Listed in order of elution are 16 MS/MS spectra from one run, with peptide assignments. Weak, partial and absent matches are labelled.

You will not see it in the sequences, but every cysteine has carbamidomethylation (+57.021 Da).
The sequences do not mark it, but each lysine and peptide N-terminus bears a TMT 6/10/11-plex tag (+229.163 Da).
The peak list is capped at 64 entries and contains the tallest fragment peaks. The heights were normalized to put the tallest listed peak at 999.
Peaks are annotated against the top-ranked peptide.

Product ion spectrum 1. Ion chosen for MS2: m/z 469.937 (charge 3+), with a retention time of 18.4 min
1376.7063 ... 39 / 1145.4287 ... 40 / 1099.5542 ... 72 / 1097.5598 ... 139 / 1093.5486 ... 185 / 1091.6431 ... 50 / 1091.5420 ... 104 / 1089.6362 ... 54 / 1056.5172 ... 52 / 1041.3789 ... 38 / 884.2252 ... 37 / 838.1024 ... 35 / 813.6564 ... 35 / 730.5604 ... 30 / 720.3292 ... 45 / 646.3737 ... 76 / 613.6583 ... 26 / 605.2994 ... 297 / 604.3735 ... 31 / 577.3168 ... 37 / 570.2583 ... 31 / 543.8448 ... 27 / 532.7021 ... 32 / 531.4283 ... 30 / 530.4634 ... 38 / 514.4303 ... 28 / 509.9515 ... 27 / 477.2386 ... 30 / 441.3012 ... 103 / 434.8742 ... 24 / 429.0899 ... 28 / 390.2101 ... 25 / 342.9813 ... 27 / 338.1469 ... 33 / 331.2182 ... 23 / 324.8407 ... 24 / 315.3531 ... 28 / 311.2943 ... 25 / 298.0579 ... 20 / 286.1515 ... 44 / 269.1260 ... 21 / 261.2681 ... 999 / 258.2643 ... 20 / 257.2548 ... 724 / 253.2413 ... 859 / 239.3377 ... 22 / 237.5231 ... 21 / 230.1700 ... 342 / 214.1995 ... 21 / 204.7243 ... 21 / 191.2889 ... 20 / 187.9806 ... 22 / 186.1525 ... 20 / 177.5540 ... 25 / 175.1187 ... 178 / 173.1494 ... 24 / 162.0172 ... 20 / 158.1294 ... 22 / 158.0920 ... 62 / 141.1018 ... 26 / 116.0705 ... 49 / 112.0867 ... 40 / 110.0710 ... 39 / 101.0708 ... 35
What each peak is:
  101.0708 Imm-Q
  112.0867 Imm-R-17
  158.0920 y1-17
  175.1187 y1
  230.1700 tag ion
  286.1515 y2-17
  331.2182 b1
  390.2101 y3
  477.2386 y4
  605.2994 y5
  720.3292 y6
Peptide matches:
  TKDQSSQR | 90%

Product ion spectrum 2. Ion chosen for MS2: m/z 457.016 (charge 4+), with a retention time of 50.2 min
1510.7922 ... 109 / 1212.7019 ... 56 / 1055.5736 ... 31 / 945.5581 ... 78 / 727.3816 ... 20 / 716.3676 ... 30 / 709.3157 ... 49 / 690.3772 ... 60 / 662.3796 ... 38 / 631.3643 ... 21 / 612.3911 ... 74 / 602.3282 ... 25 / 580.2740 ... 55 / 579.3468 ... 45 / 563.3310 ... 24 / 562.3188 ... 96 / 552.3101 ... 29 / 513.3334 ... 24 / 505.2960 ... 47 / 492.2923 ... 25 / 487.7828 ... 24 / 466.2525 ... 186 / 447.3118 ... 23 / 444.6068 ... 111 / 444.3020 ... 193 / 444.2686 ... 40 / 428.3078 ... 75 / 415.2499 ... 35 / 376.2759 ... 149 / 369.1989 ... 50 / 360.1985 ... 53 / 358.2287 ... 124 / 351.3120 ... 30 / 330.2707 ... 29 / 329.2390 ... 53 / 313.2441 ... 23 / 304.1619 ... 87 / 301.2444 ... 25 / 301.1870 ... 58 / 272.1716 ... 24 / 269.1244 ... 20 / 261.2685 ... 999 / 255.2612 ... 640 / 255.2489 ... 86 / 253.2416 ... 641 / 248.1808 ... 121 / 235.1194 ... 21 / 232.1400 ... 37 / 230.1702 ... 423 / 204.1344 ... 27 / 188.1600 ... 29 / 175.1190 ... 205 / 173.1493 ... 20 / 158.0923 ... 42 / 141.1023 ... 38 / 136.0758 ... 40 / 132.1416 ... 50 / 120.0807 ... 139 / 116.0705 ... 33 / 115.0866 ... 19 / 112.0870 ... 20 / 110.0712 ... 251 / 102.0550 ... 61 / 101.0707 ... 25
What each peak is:
  102.0550 Imm-E
  112.0870 Imm-R-17
  120.0807 Imm-F
  158.0923 y1-17
  175.1190 y1
  230.1702 tag ion
  304.1619 y2
  580.2740 y4
  709.3157 y5
Peptide matches:
  KKGDEFEER | 80%

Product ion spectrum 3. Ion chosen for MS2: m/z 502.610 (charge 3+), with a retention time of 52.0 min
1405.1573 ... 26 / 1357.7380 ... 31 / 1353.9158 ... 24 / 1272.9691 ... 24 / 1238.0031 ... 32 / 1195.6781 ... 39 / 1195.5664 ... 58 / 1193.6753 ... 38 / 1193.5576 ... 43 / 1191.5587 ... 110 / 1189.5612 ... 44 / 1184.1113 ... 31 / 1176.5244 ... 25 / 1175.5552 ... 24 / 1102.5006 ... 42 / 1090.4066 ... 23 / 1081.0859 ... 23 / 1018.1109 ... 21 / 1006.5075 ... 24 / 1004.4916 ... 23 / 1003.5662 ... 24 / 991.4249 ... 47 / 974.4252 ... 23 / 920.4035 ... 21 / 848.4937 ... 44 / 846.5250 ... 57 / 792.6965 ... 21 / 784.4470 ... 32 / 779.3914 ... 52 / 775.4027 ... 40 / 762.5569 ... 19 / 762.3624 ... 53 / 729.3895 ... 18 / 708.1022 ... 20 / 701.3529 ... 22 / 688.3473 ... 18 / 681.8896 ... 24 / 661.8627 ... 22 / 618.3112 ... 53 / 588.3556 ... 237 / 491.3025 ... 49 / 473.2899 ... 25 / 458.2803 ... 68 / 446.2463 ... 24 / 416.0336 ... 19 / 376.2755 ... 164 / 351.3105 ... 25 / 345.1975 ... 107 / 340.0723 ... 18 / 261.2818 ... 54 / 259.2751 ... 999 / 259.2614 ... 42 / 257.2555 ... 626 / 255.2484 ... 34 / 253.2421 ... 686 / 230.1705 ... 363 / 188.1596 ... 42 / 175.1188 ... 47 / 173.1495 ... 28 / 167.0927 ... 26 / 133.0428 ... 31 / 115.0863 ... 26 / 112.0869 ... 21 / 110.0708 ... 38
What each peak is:
  112.0869 Imm-R-17
  133.0428 Imm-C(cam)
  230.1705 tag ion
  345.1975 b1
  376.2755 y1
  458.2803 b2
  473.2899 y2-18
  491.3025 y2
  588.3556 y3
  618.3112 b3
  762.3624 b5
  784.4470 y5-17
Peptide matches:
  DICSGRPDK | 95%

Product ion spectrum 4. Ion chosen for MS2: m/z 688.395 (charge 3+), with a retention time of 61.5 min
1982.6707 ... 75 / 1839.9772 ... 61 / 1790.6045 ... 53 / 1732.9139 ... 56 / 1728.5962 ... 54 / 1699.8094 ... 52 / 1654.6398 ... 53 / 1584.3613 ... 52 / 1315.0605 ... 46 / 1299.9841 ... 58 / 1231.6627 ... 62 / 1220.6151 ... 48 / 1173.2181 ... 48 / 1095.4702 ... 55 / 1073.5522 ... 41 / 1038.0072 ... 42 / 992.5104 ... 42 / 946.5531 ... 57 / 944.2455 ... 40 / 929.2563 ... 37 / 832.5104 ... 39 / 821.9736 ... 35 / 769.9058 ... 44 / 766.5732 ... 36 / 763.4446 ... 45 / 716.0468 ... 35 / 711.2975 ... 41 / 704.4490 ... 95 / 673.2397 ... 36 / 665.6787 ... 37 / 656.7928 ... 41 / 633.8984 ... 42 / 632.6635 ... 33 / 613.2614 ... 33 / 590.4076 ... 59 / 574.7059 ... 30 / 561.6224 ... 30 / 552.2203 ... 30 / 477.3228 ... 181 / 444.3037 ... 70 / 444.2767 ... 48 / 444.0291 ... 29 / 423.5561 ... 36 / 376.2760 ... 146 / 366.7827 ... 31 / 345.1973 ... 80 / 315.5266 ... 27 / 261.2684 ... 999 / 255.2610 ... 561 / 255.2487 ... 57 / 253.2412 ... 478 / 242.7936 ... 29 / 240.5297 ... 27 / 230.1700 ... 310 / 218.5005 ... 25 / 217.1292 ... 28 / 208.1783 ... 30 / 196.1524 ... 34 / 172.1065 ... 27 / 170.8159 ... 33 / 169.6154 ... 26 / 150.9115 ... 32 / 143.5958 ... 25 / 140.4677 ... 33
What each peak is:
  230.1700 tag ion
  345.1973 b1
  376.2760 y1
  477.3228 y2
  590.4076 y3
  704.4490 y4
  832.5104 y5
  946.5531 y6
  1231.6627 b7
Peptide matches:
  DKTNEANQNITK | 90%

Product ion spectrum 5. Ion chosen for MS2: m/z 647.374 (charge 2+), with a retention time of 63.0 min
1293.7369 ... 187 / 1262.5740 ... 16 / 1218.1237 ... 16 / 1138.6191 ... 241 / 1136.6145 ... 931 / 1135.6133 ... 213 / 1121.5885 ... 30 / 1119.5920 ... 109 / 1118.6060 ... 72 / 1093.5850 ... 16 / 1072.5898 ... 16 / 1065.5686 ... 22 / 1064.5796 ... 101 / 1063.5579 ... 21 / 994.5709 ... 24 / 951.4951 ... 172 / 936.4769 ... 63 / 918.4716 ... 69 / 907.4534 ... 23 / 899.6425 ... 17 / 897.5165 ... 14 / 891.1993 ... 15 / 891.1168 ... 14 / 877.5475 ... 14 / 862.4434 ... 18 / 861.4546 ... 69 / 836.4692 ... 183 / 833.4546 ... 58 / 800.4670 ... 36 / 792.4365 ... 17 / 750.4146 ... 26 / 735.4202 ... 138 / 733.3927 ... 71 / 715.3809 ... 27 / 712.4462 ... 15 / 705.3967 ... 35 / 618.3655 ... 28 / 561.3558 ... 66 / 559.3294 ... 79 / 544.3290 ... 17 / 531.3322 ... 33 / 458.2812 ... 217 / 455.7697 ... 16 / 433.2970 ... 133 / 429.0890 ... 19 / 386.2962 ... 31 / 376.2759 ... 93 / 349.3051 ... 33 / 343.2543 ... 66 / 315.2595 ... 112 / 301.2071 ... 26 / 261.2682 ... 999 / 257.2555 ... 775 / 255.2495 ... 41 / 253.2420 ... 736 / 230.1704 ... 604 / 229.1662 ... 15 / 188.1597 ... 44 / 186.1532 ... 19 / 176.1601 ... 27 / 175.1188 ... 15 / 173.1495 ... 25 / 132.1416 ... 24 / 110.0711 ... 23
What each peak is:
  230.1704 tag ion
  315.2595 a1
  343.2543 b1
  376.2759 y1
  433.2970 y2
  458.2812 b2
  531.3322 a3
  544.3290 y3-17
  559.3294 b3
  561.3558 y3
  705.3967 a5
  715.3809 b5-18
  733.3927 b5
  735.4202 y5
  833.4546 a6
  836.4692 y6
  861.4546 b6
  918.4716 b7
  951.4951 y7
  1293.7369 prec
Peptide matches:
  LDTSSQGK | 85%

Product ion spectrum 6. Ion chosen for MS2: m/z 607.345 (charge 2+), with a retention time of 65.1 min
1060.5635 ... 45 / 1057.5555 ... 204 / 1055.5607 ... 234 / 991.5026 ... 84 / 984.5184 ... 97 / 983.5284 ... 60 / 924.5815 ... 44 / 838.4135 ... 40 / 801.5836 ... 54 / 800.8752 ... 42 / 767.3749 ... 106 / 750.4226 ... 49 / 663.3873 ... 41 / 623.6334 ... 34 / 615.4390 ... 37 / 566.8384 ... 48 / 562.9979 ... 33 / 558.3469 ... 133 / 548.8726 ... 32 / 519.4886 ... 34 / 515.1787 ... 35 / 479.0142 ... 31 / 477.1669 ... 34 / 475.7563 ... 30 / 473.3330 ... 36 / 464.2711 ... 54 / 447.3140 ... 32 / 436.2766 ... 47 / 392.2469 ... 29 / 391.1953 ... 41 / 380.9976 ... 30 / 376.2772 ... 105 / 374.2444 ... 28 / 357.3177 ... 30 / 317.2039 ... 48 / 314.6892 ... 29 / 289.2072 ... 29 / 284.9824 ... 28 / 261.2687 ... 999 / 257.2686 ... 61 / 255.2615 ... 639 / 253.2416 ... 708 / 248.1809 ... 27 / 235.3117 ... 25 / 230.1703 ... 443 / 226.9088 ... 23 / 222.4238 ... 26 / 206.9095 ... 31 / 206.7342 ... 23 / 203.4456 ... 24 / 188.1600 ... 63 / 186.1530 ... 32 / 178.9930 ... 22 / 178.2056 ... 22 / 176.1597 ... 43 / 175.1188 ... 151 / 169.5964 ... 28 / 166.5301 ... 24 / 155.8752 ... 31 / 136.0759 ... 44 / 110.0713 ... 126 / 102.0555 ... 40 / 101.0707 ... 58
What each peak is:
  102.0555 Imm-E
  230.1703 tag ion
  289.2072 a1
  317.2039 b1
  376.2772 y1
  436.2766 a2
  447.3140 y2
  464.2711 b2
  558.3469 y3-18
  663.3873 y4
  750.4226 y5
  767.3749 b5
  838.4135 b6
Peptide matches:
  SFSSEAK | 50%

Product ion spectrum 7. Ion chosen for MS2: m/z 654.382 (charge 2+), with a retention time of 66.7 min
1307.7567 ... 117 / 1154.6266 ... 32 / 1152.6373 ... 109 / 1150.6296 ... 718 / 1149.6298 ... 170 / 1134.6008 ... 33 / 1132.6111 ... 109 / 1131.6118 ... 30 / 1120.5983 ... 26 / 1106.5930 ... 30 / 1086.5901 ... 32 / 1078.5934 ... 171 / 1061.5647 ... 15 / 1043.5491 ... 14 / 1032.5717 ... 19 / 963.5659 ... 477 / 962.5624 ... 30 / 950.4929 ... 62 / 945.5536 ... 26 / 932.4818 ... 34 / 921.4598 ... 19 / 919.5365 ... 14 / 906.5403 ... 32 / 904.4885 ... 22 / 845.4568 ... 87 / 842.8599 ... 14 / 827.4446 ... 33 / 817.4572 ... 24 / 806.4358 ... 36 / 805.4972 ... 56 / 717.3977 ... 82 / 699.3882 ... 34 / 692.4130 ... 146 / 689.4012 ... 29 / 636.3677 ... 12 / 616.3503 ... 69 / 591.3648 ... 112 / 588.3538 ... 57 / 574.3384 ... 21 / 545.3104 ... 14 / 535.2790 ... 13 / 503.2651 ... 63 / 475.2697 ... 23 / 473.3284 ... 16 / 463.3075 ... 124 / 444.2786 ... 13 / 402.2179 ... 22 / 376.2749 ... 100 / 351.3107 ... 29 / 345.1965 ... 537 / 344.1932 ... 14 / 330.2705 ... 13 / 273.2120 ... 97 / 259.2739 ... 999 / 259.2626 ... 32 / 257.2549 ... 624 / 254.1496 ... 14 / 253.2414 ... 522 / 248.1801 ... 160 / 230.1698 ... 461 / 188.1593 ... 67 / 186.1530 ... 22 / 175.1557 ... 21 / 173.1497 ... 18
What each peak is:
  230.1698 tag ion
  345.1965 b1
  376.2749 y1
  402.2179 b2
  475.2697 a3
  503.2651 b3
  574.3384 y3-17
  588.3538 a4
  591.3648 y3
  616.3503 b4
  689.4012 a5
  692.4130 y4
  699.3882 b5-18
  717.3977 b5
  805.4972 y5
  904.4885 a7
  906.5403 y6
  932.4818 b7
  945.5536 y7-18
  963.5659 y7
  1307.7567 prec
Peptide matches:
  DGTITNTK | 35%
  DGITTNTK | 10%
These differ by one swap of neighbours.

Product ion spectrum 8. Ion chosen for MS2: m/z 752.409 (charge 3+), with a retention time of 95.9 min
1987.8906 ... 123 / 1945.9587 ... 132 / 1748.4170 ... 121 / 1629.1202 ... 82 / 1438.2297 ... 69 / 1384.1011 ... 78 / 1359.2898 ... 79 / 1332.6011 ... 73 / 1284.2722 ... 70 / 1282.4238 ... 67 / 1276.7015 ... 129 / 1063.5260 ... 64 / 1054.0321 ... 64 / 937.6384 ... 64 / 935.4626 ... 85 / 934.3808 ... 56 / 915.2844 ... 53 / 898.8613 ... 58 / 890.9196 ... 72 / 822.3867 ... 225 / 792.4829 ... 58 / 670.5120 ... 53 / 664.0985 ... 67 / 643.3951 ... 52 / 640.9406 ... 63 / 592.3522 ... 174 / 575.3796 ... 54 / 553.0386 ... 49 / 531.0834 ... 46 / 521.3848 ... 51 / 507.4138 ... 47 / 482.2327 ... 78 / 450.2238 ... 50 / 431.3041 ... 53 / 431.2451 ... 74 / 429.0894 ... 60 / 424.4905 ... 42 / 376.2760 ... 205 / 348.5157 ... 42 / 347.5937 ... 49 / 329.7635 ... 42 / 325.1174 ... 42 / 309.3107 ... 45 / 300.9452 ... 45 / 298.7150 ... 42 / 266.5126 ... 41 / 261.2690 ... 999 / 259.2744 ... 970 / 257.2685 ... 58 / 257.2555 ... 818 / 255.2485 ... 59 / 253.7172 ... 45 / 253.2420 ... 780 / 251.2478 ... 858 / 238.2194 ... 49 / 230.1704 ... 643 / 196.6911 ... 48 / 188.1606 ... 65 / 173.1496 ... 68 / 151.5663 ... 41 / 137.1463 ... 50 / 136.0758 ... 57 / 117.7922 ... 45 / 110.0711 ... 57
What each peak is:
  230.1704 tag ion
  376.2760 y1
  431.2451 b2
  592.3522 y3
  822.3867 b5
  935.4626 b6
  1063.5260 b7
Peptide matches:
  SNFEDLQNEKSEK | 80%

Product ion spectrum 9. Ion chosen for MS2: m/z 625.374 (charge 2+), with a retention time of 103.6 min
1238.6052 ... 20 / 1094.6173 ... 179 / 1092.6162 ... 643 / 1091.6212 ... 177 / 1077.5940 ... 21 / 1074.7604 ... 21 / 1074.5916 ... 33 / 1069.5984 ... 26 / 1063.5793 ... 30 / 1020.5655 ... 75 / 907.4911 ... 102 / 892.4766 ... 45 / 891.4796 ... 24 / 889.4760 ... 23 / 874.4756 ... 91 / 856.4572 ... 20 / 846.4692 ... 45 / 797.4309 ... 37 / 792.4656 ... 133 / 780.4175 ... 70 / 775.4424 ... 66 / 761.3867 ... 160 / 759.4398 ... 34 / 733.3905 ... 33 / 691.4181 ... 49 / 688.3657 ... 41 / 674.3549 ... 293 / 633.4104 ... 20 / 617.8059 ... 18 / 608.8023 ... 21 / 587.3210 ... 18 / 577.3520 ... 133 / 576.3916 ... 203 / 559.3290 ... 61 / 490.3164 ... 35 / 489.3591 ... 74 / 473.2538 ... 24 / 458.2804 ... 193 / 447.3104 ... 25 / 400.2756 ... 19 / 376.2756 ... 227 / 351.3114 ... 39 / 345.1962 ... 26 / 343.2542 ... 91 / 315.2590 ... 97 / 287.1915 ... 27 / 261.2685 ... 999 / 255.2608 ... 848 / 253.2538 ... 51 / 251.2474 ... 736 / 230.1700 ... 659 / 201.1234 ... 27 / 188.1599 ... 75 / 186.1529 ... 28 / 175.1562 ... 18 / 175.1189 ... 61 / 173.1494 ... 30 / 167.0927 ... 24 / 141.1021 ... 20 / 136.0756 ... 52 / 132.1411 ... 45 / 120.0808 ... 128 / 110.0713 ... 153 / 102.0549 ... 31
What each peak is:
  230.1700 tag ion
  315.2590 a1
  343.2542 b1
  376.2756 y1
  458.2804 b2
  489.3591 y2
  559.3290 b3
  576.3916 y3
  674.3549 b4
  691.4181 y4
  733.3905 a5
  761.3867 b5
  775.4424 y5-17
  792.4656 y5
  856.4572 b6-18
  874.4756 b6
  889.4760 y6-18
  907.4911 y6
Peptide matches:
  LDTDSLK | 95%

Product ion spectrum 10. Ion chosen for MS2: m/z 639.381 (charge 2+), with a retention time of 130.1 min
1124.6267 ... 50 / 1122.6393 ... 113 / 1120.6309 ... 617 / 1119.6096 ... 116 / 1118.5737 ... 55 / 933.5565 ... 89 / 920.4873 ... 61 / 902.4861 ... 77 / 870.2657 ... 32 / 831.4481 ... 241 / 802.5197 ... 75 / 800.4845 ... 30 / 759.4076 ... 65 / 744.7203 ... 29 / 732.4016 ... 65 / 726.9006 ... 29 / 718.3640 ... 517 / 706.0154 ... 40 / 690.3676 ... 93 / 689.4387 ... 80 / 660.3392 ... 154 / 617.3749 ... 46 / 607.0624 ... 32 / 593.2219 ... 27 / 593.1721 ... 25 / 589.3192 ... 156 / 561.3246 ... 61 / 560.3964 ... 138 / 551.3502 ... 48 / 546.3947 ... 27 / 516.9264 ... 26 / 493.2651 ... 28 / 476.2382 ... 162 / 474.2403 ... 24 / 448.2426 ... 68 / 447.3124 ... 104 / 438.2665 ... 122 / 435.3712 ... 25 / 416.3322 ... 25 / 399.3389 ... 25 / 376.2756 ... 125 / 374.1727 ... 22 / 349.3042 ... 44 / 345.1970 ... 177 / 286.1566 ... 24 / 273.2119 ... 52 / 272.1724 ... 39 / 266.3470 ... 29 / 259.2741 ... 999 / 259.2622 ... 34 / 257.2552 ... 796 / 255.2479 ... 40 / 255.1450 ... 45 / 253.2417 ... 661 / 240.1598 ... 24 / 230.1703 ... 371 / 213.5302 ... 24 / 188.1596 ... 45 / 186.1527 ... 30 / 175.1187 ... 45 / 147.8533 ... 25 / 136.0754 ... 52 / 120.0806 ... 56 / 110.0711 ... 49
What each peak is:
  230.1703 tag ion
  345.1970 b1
  374.1727 int. MLE
  376.2756 y1
  447.3124 y2
  448.2426 a2
  476.2382 b2
  560.3964 y3
  561.3246 a3
  589.3192 b3
  689.4387 y4
  690.3676 a4
  718.3640 b4
  802.5197 y5
  831.4481 b5
  902.4861 b6
  933.5565 y6
Peptide matches:
  DMLELAK | 90%

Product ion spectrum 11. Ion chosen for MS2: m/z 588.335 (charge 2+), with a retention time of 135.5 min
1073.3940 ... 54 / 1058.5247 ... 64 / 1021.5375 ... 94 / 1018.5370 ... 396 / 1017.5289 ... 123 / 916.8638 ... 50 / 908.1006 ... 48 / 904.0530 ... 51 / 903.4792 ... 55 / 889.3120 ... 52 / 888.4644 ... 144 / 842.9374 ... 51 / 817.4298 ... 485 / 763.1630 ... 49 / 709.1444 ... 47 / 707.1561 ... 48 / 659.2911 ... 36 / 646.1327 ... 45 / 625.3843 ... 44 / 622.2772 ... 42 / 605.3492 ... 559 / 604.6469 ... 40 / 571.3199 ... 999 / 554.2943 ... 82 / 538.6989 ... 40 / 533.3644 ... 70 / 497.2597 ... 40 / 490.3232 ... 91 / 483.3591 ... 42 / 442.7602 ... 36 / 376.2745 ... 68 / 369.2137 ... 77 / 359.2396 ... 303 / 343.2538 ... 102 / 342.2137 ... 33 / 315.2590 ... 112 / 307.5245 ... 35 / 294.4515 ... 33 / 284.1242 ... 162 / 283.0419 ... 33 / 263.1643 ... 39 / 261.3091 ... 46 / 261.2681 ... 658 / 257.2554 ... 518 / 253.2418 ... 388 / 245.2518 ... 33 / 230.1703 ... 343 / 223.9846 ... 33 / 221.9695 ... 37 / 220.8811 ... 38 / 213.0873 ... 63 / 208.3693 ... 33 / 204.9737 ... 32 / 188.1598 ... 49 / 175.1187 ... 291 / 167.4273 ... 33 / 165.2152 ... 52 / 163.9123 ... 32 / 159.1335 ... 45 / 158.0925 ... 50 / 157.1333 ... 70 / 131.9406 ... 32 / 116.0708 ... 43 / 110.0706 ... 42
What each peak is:
  158.0925 y1-17
  175.1187 y1
  213.0873 int. DP
  230.1703 tag ion
  284.1242 int. PDA
  315.2590 a1
  342.2137 y3-17
  343.2538 b1
  359.2396 y3
  490.3232 b2
  554.2943 y5-17
  571.3199 y5
  605.3492 b3
  817.4298 b5
  888.4644 b6
Peptide matches:
  LFDPDAIR | 70%

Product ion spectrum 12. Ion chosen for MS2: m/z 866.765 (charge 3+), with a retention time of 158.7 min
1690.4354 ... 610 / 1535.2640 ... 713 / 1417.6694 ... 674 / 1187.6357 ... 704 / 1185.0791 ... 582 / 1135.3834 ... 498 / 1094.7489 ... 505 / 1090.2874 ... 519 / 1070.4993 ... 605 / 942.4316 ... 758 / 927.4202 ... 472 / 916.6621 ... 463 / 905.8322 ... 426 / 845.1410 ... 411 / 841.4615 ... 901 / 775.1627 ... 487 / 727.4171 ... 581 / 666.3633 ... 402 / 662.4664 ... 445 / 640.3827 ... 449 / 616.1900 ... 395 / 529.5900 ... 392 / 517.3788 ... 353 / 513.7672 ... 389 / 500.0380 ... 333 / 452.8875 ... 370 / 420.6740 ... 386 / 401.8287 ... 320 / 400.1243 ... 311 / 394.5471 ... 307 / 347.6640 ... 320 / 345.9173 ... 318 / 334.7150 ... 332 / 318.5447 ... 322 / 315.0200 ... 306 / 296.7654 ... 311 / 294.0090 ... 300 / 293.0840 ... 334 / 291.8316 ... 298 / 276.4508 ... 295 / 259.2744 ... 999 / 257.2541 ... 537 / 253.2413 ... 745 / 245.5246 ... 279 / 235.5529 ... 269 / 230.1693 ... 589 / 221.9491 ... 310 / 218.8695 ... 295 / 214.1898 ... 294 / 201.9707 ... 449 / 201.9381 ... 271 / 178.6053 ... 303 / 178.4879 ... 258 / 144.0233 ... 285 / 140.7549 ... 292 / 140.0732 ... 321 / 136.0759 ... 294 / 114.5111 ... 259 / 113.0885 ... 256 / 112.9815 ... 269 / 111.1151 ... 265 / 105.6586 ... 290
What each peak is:
  136.0759 Imm-Y
  230.1693 tag ion
  640.3827 b4
  727.4171 b5
  841.4615 b6
  927.4202 y15-18(2+)
  942.4316 y7
  1070.4993 y8
  1417.6694 y11
Peptide matches:
  DVPVSNPENSLFQYQNFQSR | 85%

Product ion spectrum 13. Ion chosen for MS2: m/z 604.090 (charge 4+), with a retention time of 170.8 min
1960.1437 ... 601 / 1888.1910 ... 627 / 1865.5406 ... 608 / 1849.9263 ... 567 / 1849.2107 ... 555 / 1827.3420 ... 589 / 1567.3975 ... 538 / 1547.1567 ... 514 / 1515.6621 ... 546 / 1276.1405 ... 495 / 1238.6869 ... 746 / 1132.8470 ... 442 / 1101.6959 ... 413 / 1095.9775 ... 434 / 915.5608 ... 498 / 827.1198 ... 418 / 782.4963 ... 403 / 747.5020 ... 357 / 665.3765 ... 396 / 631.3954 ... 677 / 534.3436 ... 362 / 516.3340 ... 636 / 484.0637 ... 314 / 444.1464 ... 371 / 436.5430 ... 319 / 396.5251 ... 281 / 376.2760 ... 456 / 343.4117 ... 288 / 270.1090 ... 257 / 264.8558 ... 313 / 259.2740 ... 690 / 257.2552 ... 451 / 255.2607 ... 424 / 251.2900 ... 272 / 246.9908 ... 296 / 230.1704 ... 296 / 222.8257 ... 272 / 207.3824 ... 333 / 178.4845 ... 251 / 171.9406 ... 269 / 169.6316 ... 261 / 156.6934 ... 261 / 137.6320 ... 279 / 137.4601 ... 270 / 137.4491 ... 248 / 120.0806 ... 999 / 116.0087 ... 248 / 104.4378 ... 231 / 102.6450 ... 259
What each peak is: no assignments
Peptide matches: not identified

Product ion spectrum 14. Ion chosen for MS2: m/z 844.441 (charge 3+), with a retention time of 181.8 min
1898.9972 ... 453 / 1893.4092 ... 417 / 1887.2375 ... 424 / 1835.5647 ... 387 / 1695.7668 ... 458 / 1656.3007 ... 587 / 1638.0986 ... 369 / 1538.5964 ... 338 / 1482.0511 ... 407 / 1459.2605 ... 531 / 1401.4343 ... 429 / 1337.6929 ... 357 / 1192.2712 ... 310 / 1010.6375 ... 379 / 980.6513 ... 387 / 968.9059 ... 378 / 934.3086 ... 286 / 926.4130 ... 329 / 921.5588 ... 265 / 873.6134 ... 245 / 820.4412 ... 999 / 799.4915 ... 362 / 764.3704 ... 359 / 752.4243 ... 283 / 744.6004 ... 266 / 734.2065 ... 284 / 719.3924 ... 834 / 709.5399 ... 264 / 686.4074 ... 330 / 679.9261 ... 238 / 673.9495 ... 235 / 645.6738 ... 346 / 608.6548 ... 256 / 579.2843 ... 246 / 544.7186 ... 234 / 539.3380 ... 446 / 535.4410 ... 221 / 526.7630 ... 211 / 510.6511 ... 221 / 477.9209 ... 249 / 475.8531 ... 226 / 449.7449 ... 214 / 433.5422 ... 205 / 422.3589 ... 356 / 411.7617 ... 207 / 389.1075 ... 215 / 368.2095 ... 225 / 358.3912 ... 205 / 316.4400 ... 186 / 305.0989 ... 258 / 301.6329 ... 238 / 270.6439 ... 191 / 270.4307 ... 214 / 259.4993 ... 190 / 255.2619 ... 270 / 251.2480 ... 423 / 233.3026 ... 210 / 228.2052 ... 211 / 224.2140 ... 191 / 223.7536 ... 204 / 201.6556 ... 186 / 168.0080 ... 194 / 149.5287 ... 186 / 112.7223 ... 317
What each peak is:
  539.3380 y2
  686.4074 y3
  719.3924 b4
  799.4915 y4
  820.4412 b5
Peptide matches:
  FLNDTPEENENSIIFYK | 85%

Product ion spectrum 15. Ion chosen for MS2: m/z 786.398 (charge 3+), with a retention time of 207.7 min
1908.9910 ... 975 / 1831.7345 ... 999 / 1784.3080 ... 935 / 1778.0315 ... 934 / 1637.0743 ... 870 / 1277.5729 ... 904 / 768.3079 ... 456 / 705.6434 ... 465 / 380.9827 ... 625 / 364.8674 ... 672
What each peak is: no assignments
Peptide matches: unidentified

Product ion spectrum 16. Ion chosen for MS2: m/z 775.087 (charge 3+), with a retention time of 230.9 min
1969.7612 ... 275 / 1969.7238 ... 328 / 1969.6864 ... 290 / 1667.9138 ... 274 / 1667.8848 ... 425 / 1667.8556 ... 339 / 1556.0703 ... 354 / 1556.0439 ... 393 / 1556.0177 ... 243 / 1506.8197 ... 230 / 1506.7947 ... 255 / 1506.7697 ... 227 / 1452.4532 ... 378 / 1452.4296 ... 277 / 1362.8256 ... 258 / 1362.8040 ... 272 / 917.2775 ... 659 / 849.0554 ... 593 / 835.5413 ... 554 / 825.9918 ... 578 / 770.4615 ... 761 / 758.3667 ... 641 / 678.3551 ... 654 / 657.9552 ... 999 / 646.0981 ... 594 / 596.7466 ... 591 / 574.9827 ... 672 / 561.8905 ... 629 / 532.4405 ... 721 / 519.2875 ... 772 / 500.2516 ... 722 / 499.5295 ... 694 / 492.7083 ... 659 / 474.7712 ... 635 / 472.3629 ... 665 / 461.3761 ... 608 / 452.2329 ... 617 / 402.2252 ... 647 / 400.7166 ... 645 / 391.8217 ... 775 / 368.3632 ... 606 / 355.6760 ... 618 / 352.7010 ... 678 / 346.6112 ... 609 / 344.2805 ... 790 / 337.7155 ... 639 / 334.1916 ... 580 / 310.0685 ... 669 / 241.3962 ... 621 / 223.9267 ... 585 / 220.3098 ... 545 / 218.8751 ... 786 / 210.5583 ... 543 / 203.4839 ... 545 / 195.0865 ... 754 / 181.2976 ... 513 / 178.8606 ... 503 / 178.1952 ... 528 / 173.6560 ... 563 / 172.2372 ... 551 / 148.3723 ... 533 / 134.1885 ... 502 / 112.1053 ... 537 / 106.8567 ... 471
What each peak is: no assignments
Peptide matches: none found

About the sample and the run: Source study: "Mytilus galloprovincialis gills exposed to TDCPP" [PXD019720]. The specimen is from Mytilus galloprovincialis. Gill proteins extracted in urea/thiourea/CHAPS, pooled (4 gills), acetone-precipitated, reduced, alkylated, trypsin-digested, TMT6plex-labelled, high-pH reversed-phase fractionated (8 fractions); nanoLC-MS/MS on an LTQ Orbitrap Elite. The sample: run type: fraction series; material: gills; mixed conditions: control, solvent control (acetone) and TDCPP 10 µg/L at 7 and 28 days; extract: high pH reversed-phase peptide fraction; fraction: fraction 4. The protein sample was treated with trypsin for digestion. Tandem mass spectra were obtained on LTQ Orbitrap Elite.